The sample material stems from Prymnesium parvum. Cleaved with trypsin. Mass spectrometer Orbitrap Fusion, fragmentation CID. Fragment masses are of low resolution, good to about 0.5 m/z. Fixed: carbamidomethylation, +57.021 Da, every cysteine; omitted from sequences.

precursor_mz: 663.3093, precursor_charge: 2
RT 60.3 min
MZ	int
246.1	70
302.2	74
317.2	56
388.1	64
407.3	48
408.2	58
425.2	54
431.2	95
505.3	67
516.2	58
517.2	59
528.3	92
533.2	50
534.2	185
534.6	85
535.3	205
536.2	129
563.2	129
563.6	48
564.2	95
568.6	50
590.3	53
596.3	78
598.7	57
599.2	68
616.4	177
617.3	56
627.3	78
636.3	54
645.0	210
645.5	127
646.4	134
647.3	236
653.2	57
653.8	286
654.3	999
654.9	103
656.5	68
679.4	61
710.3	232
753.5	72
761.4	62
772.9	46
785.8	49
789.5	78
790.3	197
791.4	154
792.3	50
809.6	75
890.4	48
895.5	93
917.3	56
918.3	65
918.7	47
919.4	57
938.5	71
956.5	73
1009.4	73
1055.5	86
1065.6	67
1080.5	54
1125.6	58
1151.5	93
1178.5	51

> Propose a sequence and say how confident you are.
1) AETETFMQAAAR, probability 99%

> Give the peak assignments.
y2 246.1, b3 302.2, y3 317.2, y4 388.1, b4 431.2, y5 516.2, y10(2+) 563.2, y6 647.3, prec-H2O(2+) 654.3, b6 679.4, y8 895.5, b8 938.5, b9 1009.4, b10 1080.5, y10 1125.6, b11 1151.5

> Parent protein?
Uncharacterized protein (AB1Y20_007191, A0AB34ITT5), residues 89 to 100.